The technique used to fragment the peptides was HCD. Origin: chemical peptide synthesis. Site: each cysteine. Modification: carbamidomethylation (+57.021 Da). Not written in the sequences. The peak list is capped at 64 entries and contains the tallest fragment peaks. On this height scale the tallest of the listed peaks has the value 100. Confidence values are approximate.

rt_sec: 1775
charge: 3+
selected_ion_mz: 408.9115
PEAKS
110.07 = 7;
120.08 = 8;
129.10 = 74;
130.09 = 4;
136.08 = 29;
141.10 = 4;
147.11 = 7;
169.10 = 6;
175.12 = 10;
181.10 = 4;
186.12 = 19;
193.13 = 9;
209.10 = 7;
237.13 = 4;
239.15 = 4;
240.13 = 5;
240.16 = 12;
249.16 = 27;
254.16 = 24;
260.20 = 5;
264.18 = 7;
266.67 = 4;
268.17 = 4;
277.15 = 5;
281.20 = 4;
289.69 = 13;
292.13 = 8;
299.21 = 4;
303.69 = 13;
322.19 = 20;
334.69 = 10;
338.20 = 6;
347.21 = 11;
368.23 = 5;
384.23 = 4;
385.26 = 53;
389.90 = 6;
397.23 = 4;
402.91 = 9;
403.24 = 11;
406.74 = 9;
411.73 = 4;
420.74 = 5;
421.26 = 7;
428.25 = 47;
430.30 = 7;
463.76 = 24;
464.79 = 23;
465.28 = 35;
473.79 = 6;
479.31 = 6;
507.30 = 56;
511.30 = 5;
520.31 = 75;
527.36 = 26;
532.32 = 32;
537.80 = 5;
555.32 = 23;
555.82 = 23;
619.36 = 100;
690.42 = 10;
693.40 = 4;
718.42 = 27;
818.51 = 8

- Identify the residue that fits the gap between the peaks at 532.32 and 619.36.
  The observed gap, 87.04, agrees with the residue mass of serine (S), 87.03.

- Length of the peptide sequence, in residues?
  11 residues long.

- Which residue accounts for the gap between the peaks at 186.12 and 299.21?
  Here the gap is 113.09, a match for leucine or isoleucine (L/I) with its residue mass of 113.08.

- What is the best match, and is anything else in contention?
  - GKLAHVSFPLR - almost certain, 99%

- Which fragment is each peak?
  immonium H 110.07
immonium F 120.08
b3-H2O++ 141.10
b2-NH3 169.10
y1 175.12
b2 186.12
y3++ 193.13
AH internal 209.10
HV internal 237.13
b5++ 254.16
y4++ 266.67
b3-H2O 281.20
b3 299.21
b6++ 303.69
LAH internal 322.19
b7-H2O++ 338.20
b7++ 347.21
y3-NH3 368.23
y3 385.26
y10+++ 389.90
precursor-H2O+++ 402.91
precursor-NH3+++ 403.24
b8-H2O++ 411.73
b8++ 420.74
LAHV internal 421.26
y7++ 428.25
y8++ 463.76
a5 479.31
b5 507.30
y9-H2O++ 511.30
y9++ 520.31
y4 532.32
y5 619.36
b7 693.40
y6 718.42